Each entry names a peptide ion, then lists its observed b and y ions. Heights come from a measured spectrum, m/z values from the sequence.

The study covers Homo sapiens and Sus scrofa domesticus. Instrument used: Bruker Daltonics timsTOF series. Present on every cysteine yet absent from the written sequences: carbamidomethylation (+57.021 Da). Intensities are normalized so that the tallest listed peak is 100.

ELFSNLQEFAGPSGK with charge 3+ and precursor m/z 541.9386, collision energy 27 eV
243.134	46	b2
291.166	49	y3
388.219	44	y4
390.202	67	b3
445.241	78	y5
516.278	71	y6
517.269	60	y10^2
574.291	40	y11^2
591.277	60	b5
663.346	71	y7
691.341	41	y13^2
704.361	100	b6
792.389	66	y8
920.447	48	y9
961.463	45	b8

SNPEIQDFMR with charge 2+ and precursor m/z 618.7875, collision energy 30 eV
299.135	83	b3
428.178	51	b4
453.228	63	y3
541.262	75	b5
568.255	53	y4
696.313	100	y5
809.397	63	y6
938.440	52	y7
1035.493	41	y8

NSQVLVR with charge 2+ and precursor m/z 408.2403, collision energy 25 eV
202.082	40	b2
274.187	41	y2
330.141	36	b3
387.271	100	y3
486.340	71	y4
614.398	33	y5
701.430	33	y6

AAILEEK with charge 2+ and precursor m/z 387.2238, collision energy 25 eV
276.155	32	y2
405.198	39	y3
518.282	100	y4
631.366	29	y5
702.403	45	y6

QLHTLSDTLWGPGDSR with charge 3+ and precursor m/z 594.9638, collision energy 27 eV
262.151	53	y2
266.130	77	y5^2
387.680	85	y7^2
434.199	48	y4
448.727	51	b8^2
480.257	24	b4
531.252	71	y5
588.274	99	y6
593.341	54	b5
626.820	50	b11^2
680.373	59	b6
774.353	100	y7
795.400	35	b7
896.447	69	b8
1009.531	52	b9

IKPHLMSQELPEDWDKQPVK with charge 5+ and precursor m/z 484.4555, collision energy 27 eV
246.181	72	y2
343.234	73	y3
360.715	100	b6^2
450.751	10	y7^2
471.293	57	y4
476.298	26	b4
532.781	92	b9^2
572.785	96	y9^2
599.388	64	y5
621.312	89	y10^2
702.371	89	b12^2
720.423	80	b6
807.455	35	b7
900.494	64	y7
1015.521	39	y8
1144.563	69	y9

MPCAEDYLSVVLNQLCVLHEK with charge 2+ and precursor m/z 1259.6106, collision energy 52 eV
389.131	100	b3
413.214	38	y3
526.298	19	y4
785.397	49	y6
867.301	9	b7
980.385	94	b8
1026.540	34	y8
1253.667	39	y10
1352.735	47	y11

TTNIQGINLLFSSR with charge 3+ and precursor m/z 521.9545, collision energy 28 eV
349.183	72	y3
430.230	55	b4
496.251	100	y4
567.817	65	y10^2
609.336	51	y5
615.310	51	b6
722.420	83	y6
728.394	31	b7
836.462	59	y7
842.437	47	b8

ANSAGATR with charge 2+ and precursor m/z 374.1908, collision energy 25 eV
276.167	16	y2
347.204	25	y3
404.225	100	y4
475.262	56	y5
562.294	63	y6
676.337	51	y7

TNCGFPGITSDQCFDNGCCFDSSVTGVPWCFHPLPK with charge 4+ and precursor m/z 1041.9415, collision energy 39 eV
376.129	8	b3
433.150	54	b4
454.302	12	y4
580.218	41	b5
591.300	65	y9^2
677.271	100	b6
719.869	79	y12^2
738.430	48	y6
769.403	21	y13^2
812.919	91	y14^2
847.377	84	b8
913.948	91	y16^2
948.424	51	b9
987.483	55	y17^2
1035.456	30	b10
1067.498	64	y18^2
1084.540	24	y8
1176.024	58	y20^2
1181.592	45	y9
1364.093	53	y23^2

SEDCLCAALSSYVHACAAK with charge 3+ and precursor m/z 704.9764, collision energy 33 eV
332.109	49	b3
449.218	36	y4
492.139	72	b4
503.742	100	y9^2
520.255	40	y5
547.258	53	y10^2
603.800	48	y11^2
605.224	34	b5
639.319	49	y12^2
657.314	57	y6
674.838	54	y13^2
754.853	83	y14^2
756.382	34	y7
811.395	45	y15^2
836.291	32	b7
907.328	34	b8
919.445	65	y8
948.924	47	y17^2
1006.477	52	y9
1093.510	14	y10
1107.445	47	b10
1206.594	21	y11
1277.631	27	y12